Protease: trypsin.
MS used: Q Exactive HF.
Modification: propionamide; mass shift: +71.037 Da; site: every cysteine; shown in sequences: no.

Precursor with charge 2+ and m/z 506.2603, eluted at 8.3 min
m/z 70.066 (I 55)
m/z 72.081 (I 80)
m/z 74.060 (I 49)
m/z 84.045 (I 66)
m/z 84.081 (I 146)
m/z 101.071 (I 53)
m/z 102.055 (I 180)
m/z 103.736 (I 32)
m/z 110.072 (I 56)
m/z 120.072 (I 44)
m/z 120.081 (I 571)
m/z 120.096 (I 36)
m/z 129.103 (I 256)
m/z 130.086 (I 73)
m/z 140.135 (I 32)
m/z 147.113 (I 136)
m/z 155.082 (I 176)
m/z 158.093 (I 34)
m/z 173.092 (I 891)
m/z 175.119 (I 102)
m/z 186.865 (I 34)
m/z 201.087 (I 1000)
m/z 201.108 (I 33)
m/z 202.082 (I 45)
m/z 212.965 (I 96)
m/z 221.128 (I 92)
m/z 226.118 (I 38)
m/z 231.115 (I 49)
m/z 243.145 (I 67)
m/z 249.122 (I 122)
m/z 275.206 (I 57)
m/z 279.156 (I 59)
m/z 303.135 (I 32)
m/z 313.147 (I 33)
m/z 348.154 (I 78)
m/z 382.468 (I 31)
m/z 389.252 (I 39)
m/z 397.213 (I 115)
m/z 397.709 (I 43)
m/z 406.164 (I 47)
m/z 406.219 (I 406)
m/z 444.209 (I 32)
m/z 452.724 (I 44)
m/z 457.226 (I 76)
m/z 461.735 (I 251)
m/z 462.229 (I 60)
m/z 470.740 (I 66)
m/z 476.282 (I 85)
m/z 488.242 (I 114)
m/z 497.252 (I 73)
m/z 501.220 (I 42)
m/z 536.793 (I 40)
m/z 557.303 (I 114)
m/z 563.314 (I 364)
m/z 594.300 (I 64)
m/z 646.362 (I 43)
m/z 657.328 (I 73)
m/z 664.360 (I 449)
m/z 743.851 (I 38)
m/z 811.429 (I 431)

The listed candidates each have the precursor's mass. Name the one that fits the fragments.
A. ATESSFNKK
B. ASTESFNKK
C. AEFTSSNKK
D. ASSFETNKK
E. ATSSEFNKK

Answer: C
Match counts for b and y ions: 5 for A, 4 for B, 11 for C, 4 for D and 5 for E.

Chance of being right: 99%
Assignments:
74.060  Imm-T
84.045  Imm-E-H2O
84.081  Imm-K-NH3
102.055  Imm-E
120.081  Imm-F
129.103  y1-H2O
130.086  y1-NH3
147.113  y1
173.092  a2
201.087  b2
202.082  SN internal
221.128  FT-CO internal
231.115  FT-H2O internal
243.145  NK internal
249.122  FT internal
275.206  y2
348.154  b3
389.252  y3
397.213  y7-H2O++
397.709  y7-NH3++
406.219  y7++
461.735  y8-H2O++
462.229  y8-NH3++
470.740  y8++
476.282  y4
497.252  parent-H2O++
563.314  y5
664.360  y6
811.429  y7